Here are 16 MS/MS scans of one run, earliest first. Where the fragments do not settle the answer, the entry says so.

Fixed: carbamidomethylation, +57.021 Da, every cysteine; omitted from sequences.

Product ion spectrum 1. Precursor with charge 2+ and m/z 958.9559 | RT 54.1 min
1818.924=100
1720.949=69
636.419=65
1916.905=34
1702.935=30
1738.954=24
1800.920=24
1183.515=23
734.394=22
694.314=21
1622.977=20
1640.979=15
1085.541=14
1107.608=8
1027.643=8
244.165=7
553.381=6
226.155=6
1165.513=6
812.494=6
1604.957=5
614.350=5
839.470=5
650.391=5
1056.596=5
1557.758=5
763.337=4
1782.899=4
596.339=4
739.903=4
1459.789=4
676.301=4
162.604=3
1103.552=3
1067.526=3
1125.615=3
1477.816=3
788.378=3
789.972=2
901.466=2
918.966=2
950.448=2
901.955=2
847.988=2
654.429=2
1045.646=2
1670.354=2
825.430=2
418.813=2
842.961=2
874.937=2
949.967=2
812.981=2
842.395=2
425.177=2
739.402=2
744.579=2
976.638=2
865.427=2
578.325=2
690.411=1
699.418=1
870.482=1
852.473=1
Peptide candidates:
1) VAIIRT(ph)PPKS(ph)PATT(ph)PK, probability 65%
2) VAIRIT(ph)PPKS(ph)PATT(ph)PK, probability 20%
The order of two neighbouring residues is in doubt.
Annotation (first sequence): [(226.155, "y2-H2O"), (244.165, "y2"), (425.177, "y3"), (553.381, "b5"), (596.339, "y6-H3PO4"), (636.419, "b6-H3PO4"), (676.301, "y6-H2O"), (694.314, "y6"), (734.394, "b6"), (763.337, "y7-H3PO4"), (788.378, "b14-H3PO4(2+)"), (950.448, "p-NH3(2+)"), (1056.596, "b9"), (1085.541, "y10-H3PO4"), (1125.615, "b10-H3PO4"), (1165.513, "y10-H2O"), (1183.515, "y10"), (1916.905, "p")]

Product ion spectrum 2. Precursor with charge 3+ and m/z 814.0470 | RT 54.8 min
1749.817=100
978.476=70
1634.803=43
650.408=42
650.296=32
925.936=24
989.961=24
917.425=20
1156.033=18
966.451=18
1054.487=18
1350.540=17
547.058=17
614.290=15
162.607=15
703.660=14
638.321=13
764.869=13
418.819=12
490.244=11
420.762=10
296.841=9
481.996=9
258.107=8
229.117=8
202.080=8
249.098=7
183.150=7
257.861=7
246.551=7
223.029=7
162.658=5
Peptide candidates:
1) RLNDN(deam)GGLHPISSSGQDTQESNL, probability 75%
2) RLN(deam)DNGGLHPISSSGQDTQESNL, probability 10%
The peaks do not settle the modification site.
Annotation (first sequence): [(229.117, "y2-NH3"), (258.107, "internal QE"), (614.290, "b5"), (638.321, "b12(2+)"), (917.425, "b18-NH3(2+)"), (925.936, "b18(2+)"), (978.476, "b9"), (989.961, "b19(2+)"), (1054.487, "b20(2+)"), (1634.803, "b16"), (1749.817, "b17")]

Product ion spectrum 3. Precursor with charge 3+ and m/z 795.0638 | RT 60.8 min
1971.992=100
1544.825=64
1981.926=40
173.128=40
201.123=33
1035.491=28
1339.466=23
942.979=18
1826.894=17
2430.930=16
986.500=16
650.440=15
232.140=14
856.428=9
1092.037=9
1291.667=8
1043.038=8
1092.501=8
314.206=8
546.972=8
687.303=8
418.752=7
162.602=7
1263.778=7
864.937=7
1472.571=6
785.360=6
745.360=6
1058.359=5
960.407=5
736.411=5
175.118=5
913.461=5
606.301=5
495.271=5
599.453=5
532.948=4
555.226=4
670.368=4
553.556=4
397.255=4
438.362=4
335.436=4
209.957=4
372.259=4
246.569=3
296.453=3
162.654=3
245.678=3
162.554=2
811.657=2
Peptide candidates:
1) SLISGVDS(ph)PRPQANQQEVHLK, probability 90%
Mods: phosphorylation on S8
Precursor mass error: +0.1 ppm
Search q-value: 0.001
Annotation: [(173.128, "a2"), (201.123, "b2"), (314.206, "b3"), (397.255, "y3"), (736.411, "y6-NH3"), (856.428, "y14(2+)"), (864.937, "y15-H3PO4(2+)"), (942.979, "y17-H3PO4(2+)"), (986.500, "y18-H3PO4(2+)"), (1035.491, "y18(2+)"), (1043.038, "y19-H3PO4(2+)"), (1092.037, "y19(2+)"), (1092.501, "b10"), (1291.667, "y11"), (1544.825, "y13"), (1971.992, "y18-H3PO4")]

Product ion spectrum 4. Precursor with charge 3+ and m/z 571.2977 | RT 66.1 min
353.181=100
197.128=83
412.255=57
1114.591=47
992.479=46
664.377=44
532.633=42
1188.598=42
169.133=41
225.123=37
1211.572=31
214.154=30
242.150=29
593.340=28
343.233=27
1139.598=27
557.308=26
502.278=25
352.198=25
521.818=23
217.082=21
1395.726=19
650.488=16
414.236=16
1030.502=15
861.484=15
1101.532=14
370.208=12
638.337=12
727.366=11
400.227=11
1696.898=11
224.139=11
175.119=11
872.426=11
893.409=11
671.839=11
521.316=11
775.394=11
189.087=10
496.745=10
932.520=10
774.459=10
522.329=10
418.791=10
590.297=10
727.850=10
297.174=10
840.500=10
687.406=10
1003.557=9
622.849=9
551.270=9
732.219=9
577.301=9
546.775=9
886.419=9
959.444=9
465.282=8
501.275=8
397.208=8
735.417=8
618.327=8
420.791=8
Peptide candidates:
1) QLQLQAASSFKS(ph)PVK, probability 98%
Mods: phosphorylation on S12
Precursor mass error: +0.4 ppm
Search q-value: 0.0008
Annotation: [(169.133, "internal PV-CO"), (197.128, "internal PV"), (214.154, "a2"), (224.139, "b2-H2O"), (225.123, "b2-NH3"), (242.150, "b2"), (343.233, "y3"), (352.198, "b3-H2O"), (353.181, "b3-NH3"), (370.208, "b3"), (412.255, "y4-H3PO4"), (465.282, "b4-H2O"), (502.278, "y10-H3PO4(2+)"), (551.270, "y10(2+)"), (593.340, "b5-H2O"), (622.849, "y12-H3PO4(2+)"), (664.377, "b6-H2O"), (671.839, "y12(2+)"), (735.417, "b7-H2O"), (861.484, "y8-H3PO4"), (872.426, "y7"), (932.520, "y9-H3PO4"), (1003.557, "y10-H3PO4"), (1030.502, "y9"), (1101.532, "y10"), (1211.572, "y11-H2O")]

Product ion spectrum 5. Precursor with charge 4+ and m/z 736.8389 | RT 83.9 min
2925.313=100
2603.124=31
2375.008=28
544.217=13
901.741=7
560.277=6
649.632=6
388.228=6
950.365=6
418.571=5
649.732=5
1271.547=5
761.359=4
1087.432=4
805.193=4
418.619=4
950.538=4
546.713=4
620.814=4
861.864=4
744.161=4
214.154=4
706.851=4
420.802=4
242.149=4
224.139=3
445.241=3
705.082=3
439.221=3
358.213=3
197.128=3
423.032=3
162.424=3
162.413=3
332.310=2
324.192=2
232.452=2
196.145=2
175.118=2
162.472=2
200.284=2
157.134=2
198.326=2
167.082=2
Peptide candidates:
1) QLVDITGKDQDESMIALHDCN(deam)GDVNR, probability 90%
Mods: deamidation on N21
Precursor mass error: -2.5 ppm
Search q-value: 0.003
Annotation: [(175.118, "y1"), (214.154, "a2"), (224.139, "b2-H2O"), (242.149, "b2"), (324.192, "b3-NH3"), (388.228, "y3"), (439.221, "b4-NH3"), (544.217, "y9(2+)"), (560.277, "y5"), (901.741, "y24(3+)"), (950.365, "y8"), (1087.432, "y9"), (1271.547, "y11")]

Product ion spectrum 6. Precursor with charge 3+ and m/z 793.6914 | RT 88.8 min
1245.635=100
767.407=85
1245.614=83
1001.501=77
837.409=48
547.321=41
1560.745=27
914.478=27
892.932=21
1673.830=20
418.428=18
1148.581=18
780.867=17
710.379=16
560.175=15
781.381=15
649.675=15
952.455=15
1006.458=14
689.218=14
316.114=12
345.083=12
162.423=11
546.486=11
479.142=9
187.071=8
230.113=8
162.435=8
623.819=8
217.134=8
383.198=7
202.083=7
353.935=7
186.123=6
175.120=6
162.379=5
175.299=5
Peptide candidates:
1) DSCNTQLGEEPFSFGYGGTGKK, probability 90%
Mods: only the fixed ones
Precursor mass error: +1.6 ppm
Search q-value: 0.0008
Annotation: [(186.123, "internal GK"), (187.071, "internal GE"), (230.113, "internal TQ"), (316.114, "internal GEE"), (345.083, "b3-H2O"), (547.321, "y6"), (560.175, "b5-H2O"), (689.218, "b6-NH3"), (710.379, "y7"), (767.407, "y8"), (780.867, "y15(2+)"), (837.409, "y16(2+)"), (892.932, "y17-NH3(2+)"), (914.478, "y9"), (1001.501, "y10"), (1148.581, "y11"), (1245.635, "y12"), (1560.745, "y15"), (1673.830, "y16")]

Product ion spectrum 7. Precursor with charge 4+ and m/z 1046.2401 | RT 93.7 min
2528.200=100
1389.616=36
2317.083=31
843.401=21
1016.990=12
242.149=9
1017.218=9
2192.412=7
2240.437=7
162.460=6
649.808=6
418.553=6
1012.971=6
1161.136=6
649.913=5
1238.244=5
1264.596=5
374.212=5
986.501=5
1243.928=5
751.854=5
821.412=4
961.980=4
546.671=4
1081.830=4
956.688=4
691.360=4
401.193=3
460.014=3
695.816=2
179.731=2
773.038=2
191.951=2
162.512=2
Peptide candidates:
1) LQLGTSQEGQTQS(ph)TLPNPCHGHLLLPEGDEDESSLRR picked at isotope +2, probability 20%
2) LQLGTS(ph)QEGQTQSTLPNPCHGHLLLPEGDEDESSLRR picked at isotope +2, probability 15%
3) LQLGT(ph)SQEGQTQSTLPNPCHGHLLLPEGDEDESSLRR picked at isotope +2, probability 10%
4) LQLGTSQEGQT(ph)QSTLPNPCHGHLLLPEGDEDESSLRR picked at isotope +2, probability 10%
The peaks do not settle the modification site.
Annotation (first sequence): [(242.149, "b2"), (374.212, "y6(2+)"), (751.854, "y13(2+)"), (773.038, "y20(3+)"), (843.401, "y22(3+)"), (961.980, "y17(2+)"), (1264.596, "y22(2+)"), (1389.616, "y12"), (2317.083, "y20"), (2528.200, "y22")]

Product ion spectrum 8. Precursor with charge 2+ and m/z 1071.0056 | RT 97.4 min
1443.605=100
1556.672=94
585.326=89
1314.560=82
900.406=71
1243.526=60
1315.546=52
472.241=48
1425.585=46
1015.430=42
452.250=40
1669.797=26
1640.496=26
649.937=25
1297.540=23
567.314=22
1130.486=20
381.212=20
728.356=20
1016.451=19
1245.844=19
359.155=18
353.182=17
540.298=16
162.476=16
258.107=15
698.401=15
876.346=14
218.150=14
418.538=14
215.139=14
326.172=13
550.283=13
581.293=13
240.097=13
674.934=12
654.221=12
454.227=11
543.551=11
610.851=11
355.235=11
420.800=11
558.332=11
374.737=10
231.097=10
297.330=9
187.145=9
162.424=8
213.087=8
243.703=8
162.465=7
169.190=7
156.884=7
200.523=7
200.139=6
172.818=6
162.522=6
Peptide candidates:
1) ITEQLIEANNN(deam)GDFEAYAK, probability 98%
Mods: deamidation on N11
Precursor mass error: +0.3 ppm
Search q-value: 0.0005
Annotation: [(187.145, "a2"), (200.139, "y2-H2O"), (213.087, "internal TE-H2O"), (215.139, "b2"), (218.150, "y2"), (231.097, "internal TE"), (240.097, "internal EQ-H2O"), (258.107, "internal EQ"), (326.172, "b3-H2O"), (355.235, "internal QLI"), (359.155, "internal TEQ"), (381.212, "y3"), (452.250, "y4"), (454.227, "b4-H2O"), (472.241, "b4"), (567.314, "b5-H2O"), (581.293, "y5"), (585.326, "b5"), (698.401, "b6"), (728.356, "y6"), (900.406, "y8"), (1015.430, "y9"), (1243.526, "y11"), (1297.540, "y12-NH3"), (1314.560, "y12"), (1425.585, "y13-H2O"), (1443.605, "y13"), (1556.672, "y14"), (1669.797, "y15")]

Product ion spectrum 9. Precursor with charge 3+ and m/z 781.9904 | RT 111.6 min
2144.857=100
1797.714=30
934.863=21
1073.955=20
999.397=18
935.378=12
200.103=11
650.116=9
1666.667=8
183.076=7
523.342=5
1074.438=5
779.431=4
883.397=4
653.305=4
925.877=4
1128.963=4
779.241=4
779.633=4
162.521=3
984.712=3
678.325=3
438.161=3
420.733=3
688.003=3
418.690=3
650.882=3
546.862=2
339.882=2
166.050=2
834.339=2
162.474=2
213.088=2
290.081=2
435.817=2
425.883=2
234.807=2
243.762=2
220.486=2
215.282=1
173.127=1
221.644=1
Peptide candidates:
1) AQFEAMATSNMQETEEWYR with a sodium ion in place of a proton (+21.982 Da); the site is not settled, probability 40%
Annotation: [(183.076, "b2-NH3"), (200.103, "b2"), (653.305, "y4"), (883.397, "y6"), (925.877, "y15-H2O(2+)"), (934.863, "y15(2+)"), (999.397, "y16(2+)"), (1666.667, "y13"), (1797.714, "y14"), (2144.857, "y17")]

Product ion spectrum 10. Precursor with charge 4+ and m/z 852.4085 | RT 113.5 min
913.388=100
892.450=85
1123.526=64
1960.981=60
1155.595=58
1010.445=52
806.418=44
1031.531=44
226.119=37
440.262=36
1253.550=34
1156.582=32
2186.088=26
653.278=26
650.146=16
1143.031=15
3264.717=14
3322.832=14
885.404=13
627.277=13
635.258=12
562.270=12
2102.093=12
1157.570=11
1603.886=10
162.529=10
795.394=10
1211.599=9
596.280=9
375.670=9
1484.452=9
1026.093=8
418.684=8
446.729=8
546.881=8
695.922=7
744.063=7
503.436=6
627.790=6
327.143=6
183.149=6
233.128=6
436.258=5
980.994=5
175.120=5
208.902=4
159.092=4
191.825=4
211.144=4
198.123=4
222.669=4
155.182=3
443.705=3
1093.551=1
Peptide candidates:
1) HQHSYPYPLPQPLPVHFDPPS(ph)PPEEPPAR, probability 90%
Mods: phosphorylation on S21
Precursor mass error: +2.3 ppm
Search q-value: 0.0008
Annotation: [(175.120, "y1"), (183.149, "internal PL-CO"), (198.123, "internal PQ-CO"), (211.144, "internal PL"), (226.119, "internal PQ"), (327.143, "b5(2+)"), (375.670, "b6(2+)"), (440.262, "y4"), (446.729, "y8(2+)"), (562.270, "b9(2+)"), (596.280, "internal PVHFD"), (627.277, "y11(2+)"), (635.258, "b5-H2O"), (653.278, "b5"), (795.394, "y7"), (885.404, "a7"), (892.450, "y8"), (913.388, "b7"), (980.994, "y18-H3PO4(2+)"), (1010.445, "b8"), (1093.551, "y20-H3PO4(2+)"), (1123.526, "b9"), (1155.595, "y11-H3PO4"), (1253.550, "y11"), (1960.981, "y18-H3PO4"), (2186.088, "y20-H3PO4")]

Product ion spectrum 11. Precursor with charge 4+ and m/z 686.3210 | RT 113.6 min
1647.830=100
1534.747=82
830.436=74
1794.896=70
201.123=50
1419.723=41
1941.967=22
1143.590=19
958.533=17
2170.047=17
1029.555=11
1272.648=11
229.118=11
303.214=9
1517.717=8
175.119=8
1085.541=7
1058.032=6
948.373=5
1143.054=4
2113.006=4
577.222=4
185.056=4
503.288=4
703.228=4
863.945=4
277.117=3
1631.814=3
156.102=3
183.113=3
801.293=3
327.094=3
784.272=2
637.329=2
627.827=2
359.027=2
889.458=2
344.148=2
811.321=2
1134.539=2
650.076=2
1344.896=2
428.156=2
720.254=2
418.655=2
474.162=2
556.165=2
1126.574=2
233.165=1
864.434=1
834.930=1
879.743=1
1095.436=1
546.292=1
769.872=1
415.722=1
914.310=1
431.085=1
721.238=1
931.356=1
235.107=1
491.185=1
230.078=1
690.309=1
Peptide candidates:
1) DIDNN(deam)GGNFFLDFENAKPTEAEKR, probability 90%
Mods: deamidation on N5
Precursor mass error: -0.7 ppm
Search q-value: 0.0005
Annotation: [(175.119, "y1"), (201.123, "a2"), (229.118, "b2"), (230.078, "internal DN"), (277.117, "internal FE"), (303.214, "y2"), (344.148, "b3"), (415.722, "y7(2+)"), (503.288, "y4"), (627.827, "y11-H2O(2+)"), (784.272, "b8-NH3"), (801.293, "b8"), (830.436, "y7"), (931.356, "b9-NH3"), (948.373, "b9"), (958.533, "y8"), (1029.555, "y9"), (1085.541, "y19(2+)"), (1095.436, "b10"), (1126.574, "y10-NH3"), (1134.539, "y20-NH3(2+)"), (1143.054, "y20(2+)"), (1143.590, "y10"), (1272.648, "y11"), (1419.723, "y12"), (1517.717, "y13-NH3"), (1534.747, "y13"), (1647.830, "y14"), (1794.896, "y15"), (1941.967, "y16"), (2113.006, "y18"), (2170.047, "y19")]

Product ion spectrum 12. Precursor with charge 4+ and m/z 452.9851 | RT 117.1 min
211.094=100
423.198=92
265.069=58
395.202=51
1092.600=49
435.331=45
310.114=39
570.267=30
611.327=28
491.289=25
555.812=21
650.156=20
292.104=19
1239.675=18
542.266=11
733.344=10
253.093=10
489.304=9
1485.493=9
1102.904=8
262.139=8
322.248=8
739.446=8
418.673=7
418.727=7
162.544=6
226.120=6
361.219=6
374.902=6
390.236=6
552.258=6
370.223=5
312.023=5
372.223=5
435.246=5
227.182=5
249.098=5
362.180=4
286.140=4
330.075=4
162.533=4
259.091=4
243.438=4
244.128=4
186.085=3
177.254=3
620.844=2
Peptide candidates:
1) HDGLFEELEHLVKDK, probability 99%
Mods: none
Precursor mass error: +0.5 ppm
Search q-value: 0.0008
Annotation: [(244.128, "y2-H2O"), (253.093, "b2"), (259.091, "internal EE"), (262.139, "y2"), (286.140, "internal DGL"), (292.104, "b3-H2O"), (310.114, "b3"), (361.219, "y6-H2O(2+)"), (370.223, "y6(2+)"), (372.223, "y3-H2O"), (390.236, "y3"), (395.202, "a4"), (423.198, "b4"), (489.304, "y4"), (491.289, "y8(2+)"), (552.258, "b5-H2O"), (555.812, "y9(2+)"), (570.267, "b5"), (611.327, "y10-H2O(2+)"), (739.446, "y6"), (1092.600, "y9-H2O")]

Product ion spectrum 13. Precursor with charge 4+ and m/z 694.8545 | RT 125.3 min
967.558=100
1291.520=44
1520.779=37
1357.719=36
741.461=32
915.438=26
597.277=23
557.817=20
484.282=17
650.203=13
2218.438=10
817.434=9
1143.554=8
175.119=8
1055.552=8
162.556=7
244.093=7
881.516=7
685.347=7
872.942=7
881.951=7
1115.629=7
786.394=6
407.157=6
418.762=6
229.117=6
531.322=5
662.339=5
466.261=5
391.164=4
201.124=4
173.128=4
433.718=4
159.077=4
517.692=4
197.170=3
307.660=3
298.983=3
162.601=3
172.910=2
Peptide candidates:
1) N(deam)ALKQETEVELYNEFPEPIKLDR, probability 85%
2) NALKQ(deam)ETEVELYNEFPEPIKLDR, probability 10%
The peaks do not settle the modification site.
Mods: deamidation on N1
Precursor mass error: -2.8 ppm
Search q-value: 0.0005
Annotation (first sequence): [(159.077, "a2"), (175.119, "y1"), (201.124, "internal EV-CO"), (229.117, "internal EV"), (244.093, "internal NE"), (391.164, "internal NEF"), (407.157, "internal YNE"), (484.282, "y8(2+)"), (531.322, "y4"), (557.817, "y9(2+)"), (685.347, "b6"), (741.461, "y6"), (786.394, "b7"), (817.434, "y13(2+)"), (872.942, "y14-H2O(2+)"), (881.951, "y14(2+)"), (915.438, "b8"), (967.558, "y8"), (1143.554, "b10"), (1357.719, "y11"), (1520.779, "y12")]

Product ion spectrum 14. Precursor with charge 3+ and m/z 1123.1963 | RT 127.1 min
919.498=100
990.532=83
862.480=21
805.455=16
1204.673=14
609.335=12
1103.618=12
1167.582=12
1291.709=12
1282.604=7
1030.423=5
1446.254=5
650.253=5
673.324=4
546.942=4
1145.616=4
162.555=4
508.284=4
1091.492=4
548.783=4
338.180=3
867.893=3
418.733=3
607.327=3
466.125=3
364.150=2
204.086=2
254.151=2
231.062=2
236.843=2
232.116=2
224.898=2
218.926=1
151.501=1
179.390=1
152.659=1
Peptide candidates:
1) GILNNGHSFQVDFTDDN(deam)NSSTLAGGPVTGIYR, probability 45%
2) GILNNGHSFQVDFTDDNN(deam)SSTLAGGPVTGIYR, probability 35%
Annotation (first sequence): [(231.062, "internal DD"), (254.151, "internal GPV"), (338.180, "y2"), (364.150, "internal DFT"), (508.284, "y4"), (609.335, "y5"), (805.455, "y7"), (862.480, "y8"), (919.498, "y9"), (990.532, "y10"), (1030.423, "b19-NH3(2+)"), (1103.618, "y11"), (1167.582, "b11"), (1204.673, "y12"), (1282.604, "b12"), (1291.709, "y13")]

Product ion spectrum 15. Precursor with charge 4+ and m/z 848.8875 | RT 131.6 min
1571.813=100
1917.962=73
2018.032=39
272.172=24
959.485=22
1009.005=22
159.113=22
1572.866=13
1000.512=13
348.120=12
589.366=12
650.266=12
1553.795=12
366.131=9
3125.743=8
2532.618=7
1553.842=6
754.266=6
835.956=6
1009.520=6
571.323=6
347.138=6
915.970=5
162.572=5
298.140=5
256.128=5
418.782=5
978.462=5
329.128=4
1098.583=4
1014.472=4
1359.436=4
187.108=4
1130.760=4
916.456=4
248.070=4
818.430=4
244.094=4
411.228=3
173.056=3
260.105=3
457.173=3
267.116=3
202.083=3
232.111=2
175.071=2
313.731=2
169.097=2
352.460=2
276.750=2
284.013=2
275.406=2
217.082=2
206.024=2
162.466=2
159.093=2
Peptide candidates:
1) DSYMQEFDTCVVSCVPAELTLENN(deam)GKKEK, probability 80%
2) DSYMQEFDTCVVSCVPAELTLEN(deam)NGKKEK, probability 5%
The peaks do not settle the modification site.
Annotation (first sequence): [(159.113, "internal VS-CO"), (169.097, "internal PA"), (173.056, "internal N(deam)G"), (175.071, "a2"), (187.108, "internal VS"), (217.082, "internal DT"), (232.111, "internal MQ-CO"), (244.094, "internal EN"), (248.070, "internal SC"), (260.105, "internal MQ"), (298.140, "internal PAE"), (329.128, "internal VSC-H2O"), (347.138, "internal VSC"), (348.120, "b3-H2O"), (366.131, "b3"), (589.366, "y5"), (754.266, "b6"), (818.430, "y7"), (835.956, "y15(2+)"), (915.970, "y16(2+)"), (959.485, "y17(2+)"), (1000.512, "y18-NH3(2+)"), (1009.005, "y18(2+)"), (1553.795, "y14-H2O"), (1571.813, "y14"), (1917.962, "y17")]

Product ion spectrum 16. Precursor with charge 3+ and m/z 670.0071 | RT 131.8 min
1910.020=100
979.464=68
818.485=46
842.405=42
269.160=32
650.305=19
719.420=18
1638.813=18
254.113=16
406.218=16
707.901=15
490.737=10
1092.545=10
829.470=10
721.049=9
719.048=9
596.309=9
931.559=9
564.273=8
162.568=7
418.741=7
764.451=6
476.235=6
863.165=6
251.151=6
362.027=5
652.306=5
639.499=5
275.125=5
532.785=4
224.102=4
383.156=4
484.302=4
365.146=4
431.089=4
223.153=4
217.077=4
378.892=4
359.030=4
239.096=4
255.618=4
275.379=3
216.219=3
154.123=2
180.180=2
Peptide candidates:
1) S(ph)PSELFAQHIVTIVHHI, probability 90%
2) SPS(ph)ELFAQHIVTIVHHI, probability 5%
The peaks do not settle the modification site.
Mods: phosphorylation on S1
Precursor mass error: +0.8 ppm
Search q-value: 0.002
Annotation (first sequence): [(251.151, "y2-H2O"), (254.113, "b3-H3PO4"), (269.160, "y2"), (275.125, "internal HH"), (383.156, "b4-H3PO4"), (406.218, "y3"), (596.309, "b11-H3PO4(2+)"), (707.901, "y12(2+)"), (719.420, "y6"), (764.451, "y13(2+)"), (818.485, "y7"), (842.405, "b8-H3PO4"), (931.559, "y8"), (979.464, "b9-H3PO4"), (1092.545, "b10-H3PO4")]

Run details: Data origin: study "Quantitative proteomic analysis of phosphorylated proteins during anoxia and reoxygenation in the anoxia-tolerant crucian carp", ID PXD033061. Source species: Carassius carassius. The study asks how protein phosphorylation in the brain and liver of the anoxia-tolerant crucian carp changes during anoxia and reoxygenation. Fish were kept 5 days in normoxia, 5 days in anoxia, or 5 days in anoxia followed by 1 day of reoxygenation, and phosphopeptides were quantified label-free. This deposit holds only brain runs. Experimental condition: material: brain; extract: phosphopeptides (TiO2 enrichment). Cleavage enzyme: trypsin. Acquisition instrument: Q Exactive.